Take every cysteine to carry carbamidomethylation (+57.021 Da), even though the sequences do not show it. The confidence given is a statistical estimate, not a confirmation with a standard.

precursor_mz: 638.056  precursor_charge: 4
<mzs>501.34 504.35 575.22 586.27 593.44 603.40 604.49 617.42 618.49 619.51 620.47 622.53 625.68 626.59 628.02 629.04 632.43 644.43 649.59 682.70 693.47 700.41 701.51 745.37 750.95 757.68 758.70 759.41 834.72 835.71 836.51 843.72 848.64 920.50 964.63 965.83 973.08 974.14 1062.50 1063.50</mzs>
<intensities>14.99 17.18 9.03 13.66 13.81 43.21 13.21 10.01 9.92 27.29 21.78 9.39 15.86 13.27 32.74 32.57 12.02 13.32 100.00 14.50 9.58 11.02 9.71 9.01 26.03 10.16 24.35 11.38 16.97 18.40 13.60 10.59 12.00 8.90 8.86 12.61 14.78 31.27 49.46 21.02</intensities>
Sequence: LYNIVPYGIDESGKIDYDEM[+15.9949]AK (strong, 90%)
Calculated mass: 2548.2043 Da; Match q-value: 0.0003; Stretches of unproven order: L1-I4, Y7-G8, I9-S12, G13-K22
Explained peaks: 504.35 (b4), 586.27 (b5-NH3), 593.44 (y10++), 603.40 (b5), 604.49 (b5 M+1), 628.02 (y11-H2O++), 649.59 (y17+++), 682.70 (b12++ or y18+++), 700.41 (b6), 758.70 (y13++ or y20+++), 920.50 (b8), 974.14 (y17++)

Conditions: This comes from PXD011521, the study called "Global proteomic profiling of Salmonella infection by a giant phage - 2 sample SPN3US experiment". Enzymatic digestion was performed using trypsin. Spectrometer: LTQ Orbitrap Velos. Fragment masses are of low resolution, good to about 0.5 m/z.